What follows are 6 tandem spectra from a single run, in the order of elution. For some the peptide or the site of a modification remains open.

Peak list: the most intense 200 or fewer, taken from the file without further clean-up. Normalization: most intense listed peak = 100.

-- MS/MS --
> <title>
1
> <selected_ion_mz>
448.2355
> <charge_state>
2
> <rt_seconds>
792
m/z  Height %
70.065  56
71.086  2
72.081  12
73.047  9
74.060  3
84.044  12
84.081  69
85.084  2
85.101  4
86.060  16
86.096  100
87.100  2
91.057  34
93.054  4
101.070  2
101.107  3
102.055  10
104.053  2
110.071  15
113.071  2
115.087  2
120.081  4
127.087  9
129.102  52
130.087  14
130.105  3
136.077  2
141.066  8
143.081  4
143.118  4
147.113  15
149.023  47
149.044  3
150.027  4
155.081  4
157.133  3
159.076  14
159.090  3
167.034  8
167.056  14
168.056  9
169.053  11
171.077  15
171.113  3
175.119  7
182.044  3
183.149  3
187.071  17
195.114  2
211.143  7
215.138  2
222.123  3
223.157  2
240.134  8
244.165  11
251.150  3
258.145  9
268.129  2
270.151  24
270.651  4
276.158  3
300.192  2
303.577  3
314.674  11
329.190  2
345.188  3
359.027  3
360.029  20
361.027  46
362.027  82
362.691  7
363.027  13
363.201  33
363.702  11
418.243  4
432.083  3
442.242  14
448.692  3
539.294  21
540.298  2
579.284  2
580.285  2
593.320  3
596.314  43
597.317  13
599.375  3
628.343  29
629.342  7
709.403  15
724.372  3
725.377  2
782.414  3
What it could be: {"GEIGPP[Oxidation]GPR": "moderate", "GEIGPPGP[Oxidation]R": "very weak"}
Annotation, taking the likeliest candidate: 175.119 (y1); 329.190 (y3); 442.242 (y4); 539.294 (y5); 270.151 (y5^2); 596.314 (y6); 709.403 (y7); 187.071 (b2); 579.284 (y6-NH3); 159.076 (a2); 268.129 (int(GPP[Oxidation])); 70.065 (imm P); 84.044 (imm E-H2O); 86.096 (imm L/I); 102.055 (imm E); 87.100 (imm L/I M+1); 270.651 (y5^2 M+1); 540.298 (y5 M+1); 597.317 (y6 M+1)

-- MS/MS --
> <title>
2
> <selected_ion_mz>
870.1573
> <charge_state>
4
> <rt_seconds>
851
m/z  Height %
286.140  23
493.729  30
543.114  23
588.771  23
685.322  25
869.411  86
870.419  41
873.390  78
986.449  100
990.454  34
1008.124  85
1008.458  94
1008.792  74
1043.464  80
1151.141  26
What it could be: {"GLVGEP[Oxidation]GPAGSKGESGNKGEP[Oxidation]GSAGPQGP[Oxidation]P[Oxidation]GPSGEEGK": "very weak"}
Annotation: 873.390 (y9); 986.449 (y10); 493.729 (y10^2); 1043.464 (y11); 1008.124 (y33^3); 685.322 (y7-H2O); 286.140 (int(VGE)); 1008.458 (y33^3 M+1); 1008.792 (y33^3 M+2)

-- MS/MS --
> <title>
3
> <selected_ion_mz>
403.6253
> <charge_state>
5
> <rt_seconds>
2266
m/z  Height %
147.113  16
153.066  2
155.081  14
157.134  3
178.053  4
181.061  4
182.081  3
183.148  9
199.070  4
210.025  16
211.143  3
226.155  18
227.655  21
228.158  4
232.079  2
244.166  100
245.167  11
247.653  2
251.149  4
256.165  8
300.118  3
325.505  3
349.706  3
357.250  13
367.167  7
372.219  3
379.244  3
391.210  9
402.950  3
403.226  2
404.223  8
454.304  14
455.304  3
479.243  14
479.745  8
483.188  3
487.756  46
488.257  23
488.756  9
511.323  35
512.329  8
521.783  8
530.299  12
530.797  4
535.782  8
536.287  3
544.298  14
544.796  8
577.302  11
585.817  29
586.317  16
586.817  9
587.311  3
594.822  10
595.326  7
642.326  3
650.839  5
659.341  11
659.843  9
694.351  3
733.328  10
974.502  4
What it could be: {"KLHINHNN[Deamidated]LTESVGPLPK isolated at M+2": "weak", "KLHINHN[Deamidated]NLTESVGPLPK isolated at M+2": "weak", "KLHIN[Deamidated]HNNLTESVGPLPK isolated at M+2": "very weak"}
Protein match: Lumican (LUM, P51884)
Annotation, taking the likeliest candidate: 147.113 (y1); 244.166 (y2); 357.250 (y3); 454.304 (y4); 227.655 (y4^2); 511.323 (y5); 256.165 (y5^2); 379.244 (b3); 372.219 (b6^2); 226.155 (y2-H2O); 247.653 (y5-NH3^2); 403.226 (precursor^5); 155.081 (int(GP)); 183.148 (int(PL-CO)); 211.143 (int(PL)); 251.149 (int(LH)); 228.158 (y4^2 M+1); 245.167 (y2 M+1); 455.304 (y4 M+1); 512.329 (y5 M+1)

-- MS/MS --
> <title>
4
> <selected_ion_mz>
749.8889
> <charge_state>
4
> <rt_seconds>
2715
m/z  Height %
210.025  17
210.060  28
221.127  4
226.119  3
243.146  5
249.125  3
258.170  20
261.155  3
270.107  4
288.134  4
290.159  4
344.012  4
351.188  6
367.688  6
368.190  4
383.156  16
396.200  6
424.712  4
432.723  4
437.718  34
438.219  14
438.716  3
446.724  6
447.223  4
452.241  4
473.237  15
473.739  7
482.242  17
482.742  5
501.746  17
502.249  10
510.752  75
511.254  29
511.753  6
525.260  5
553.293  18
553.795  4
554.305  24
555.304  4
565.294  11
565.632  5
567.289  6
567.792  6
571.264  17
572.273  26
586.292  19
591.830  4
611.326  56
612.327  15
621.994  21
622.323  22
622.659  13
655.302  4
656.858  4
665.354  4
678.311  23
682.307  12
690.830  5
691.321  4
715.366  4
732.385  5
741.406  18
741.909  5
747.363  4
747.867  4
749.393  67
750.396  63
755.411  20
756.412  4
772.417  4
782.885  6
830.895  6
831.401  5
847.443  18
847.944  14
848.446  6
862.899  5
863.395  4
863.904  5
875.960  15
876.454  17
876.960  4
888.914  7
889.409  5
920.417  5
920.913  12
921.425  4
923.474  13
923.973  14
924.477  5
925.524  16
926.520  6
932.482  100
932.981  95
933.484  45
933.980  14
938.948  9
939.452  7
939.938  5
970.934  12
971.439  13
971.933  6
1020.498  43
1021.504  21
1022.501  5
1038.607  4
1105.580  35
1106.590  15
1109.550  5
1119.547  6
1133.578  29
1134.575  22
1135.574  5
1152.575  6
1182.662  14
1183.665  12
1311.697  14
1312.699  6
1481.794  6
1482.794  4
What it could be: no confident match

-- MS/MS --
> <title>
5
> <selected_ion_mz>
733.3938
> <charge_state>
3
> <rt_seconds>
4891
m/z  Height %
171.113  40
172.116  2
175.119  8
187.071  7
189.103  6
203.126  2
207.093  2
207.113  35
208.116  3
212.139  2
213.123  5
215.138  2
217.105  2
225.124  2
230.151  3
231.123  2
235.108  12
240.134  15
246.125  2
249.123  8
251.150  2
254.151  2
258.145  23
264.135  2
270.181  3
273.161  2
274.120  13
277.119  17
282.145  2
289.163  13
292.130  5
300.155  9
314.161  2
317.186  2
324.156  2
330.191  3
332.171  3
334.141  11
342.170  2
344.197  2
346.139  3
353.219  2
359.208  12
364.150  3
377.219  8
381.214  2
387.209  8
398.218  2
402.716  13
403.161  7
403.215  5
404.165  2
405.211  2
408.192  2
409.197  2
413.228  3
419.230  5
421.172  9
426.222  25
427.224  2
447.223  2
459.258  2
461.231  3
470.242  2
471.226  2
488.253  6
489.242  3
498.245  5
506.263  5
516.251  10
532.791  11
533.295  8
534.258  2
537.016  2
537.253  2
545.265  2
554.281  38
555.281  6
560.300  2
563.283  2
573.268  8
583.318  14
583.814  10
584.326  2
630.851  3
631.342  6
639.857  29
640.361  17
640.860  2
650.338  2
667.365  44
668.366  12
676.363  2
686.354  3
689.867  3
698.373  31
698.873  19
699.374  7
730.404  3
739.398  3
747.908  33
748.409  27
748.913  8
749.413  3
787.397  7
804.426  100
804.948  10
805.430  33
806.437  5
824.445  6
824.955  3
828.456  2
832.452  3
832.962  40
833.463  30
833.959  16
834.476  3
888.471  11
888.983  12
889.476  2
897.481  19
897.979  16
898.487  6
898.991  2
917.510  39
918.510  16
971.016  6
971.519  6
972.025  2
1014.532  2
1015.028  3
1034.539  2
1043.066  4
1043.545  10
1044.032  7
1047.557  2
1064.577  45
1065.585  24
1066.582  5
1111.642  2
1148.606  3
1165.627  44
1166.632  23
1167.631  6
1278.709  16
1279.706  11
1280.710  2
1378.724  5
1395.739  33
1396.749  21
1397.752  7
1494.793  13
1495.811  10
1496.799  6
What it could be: {"LGSFEGLVN[Deamidated]LTFIHLQHNR isolated at M+2": "moderate", "LGSFEGLVNLTFIHLQHNR isolated at M+3": "very weak"}
Protein match: Lumican (LUM, P51884)
Annotation, taking the likeliest candidate: 175.119 (y1); 289.163 (y2); 426.222 (y3); 554.281 (y4); 667.365 (y5); 804.426 (y6); 402.716 (y6^2); 917.510 (y7); 459.258 (y7^2); 1064.577 (y8); 532.791 (y8^2); 1165.627 (y9); 583.318 (y9^2); 1278.709 (y10); 639.857 (y10^2); 171.113 (b2); 258.145 (b3); 405.211 (b4); 534.258 (b5); 409.197 (y3-NH3); 537.253 (y4-NH3); 650.338 (y5-NH3); 787.397 (y6-NH3); 1047.557 (y8-NH3); 1148.606 (y9-NH3); 630.851 (y10-H2O^2); 631.342 (y10-NH3^2); 240.134 (b3-H2O); 516.251 (b5-H2O); 573.268 (b6-H2O); 686.354 (b7-H2O); 230.151 (a3); 377.219 (a4); 506.263 (a5); 187.071 (int(EG)); 207.113 (int(SF-CO)); 215.138 (int(LT)); 235.108 (int(SF)); 249.123 (int(TF)); 251.150 (int(IH)); 270.181 (int(GLV)); 274.120 (int(GSF-H2O)); 277.119 (int(FE)); 282.145 (int(EGL-H2O)); 292.130 (int(GSF)); 300.155 (int(EGL)); 334.141 (int(FEG)); 346.139 (int(SFE-H2O)); 364.150 (int(SFE)); 398.218 (int(FIH)); 421.172 (int(GSFE)); 447.223 (int(FEGL)); 172.116 (b2 M+1); 208.116 (int(SF-CO) M+1); 403.215 (y6^2 M+1); 427.224 (y3 M+1); 533.295 (y8^2 M+1); 555.281 (y4 M+1); 640.361 (y10^2 M+1); 640.860 (y10^2 M+2); 668.366 (y5 M+1); 805.430 (y6 M+1); 806.437 (y6 M+2); 918.510 (y7 M+1); 1065.585 (y8 M+1); 1066.582 (y8 M+2); 1166.632 (y9 M+1); 1167.631 (y9 M+2); 1279.706 (y10 M+1); 1280.710 (y10 M+2)

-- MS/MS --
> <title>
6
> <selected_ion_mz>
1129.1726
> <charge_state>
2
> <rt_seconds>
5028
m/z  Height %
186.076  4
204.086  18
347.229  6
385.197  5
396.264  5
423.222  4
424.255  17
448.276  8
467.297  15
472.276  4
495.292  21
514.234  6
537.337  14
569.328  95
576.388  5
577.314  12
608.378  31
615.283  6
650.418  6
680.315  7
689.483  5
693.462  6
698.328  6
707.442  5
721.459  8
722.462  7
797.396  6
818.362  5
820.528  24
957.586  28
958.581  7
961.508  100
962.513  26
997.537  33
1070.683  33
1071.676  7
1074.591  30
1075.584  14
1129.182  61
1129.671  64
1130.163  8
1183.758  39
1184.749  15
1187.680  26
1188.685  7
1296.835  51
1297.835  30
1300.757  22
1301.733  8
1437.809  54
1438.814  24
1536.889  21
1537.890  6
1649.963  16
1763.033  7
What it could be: {"APLGGVILVHLIIPGLN[Deamidated]ETTVK isolated at M+2": "strong"}
Formula: C105H179N25O29 | Intensity explained: 30% | Protein match: Target of Nesh-SH3 (ABI3BP, Q7Z7G0)
Annotation: 347.229 (y3); 448.276 (y4); 577.314 (y5); 495.292 (b6); 608.378 (b7); 721.459 (b8); 820.528 (b9); 957.586 (b10); 1183.758 (b12); 1296.835 (b13); 467.297 (a6); 693.462 (a8); 424.255 (int(PLGGV)); 537.337 (int(PLGGVI)); 722.462 (b8 M+1); 958.581 (b10 M+1); 1297.835 (b13 M+1)

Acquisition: Species sampled: Homo sapiens. Experimental condition: material: aortic valve leaflet; extract: 4 M guanidine hydrochloride extract (core matrisome), deglycosylated. Enzyme: trypsin. Fragmentation was carried out by HCD, with Q Exactive HF as the instrument.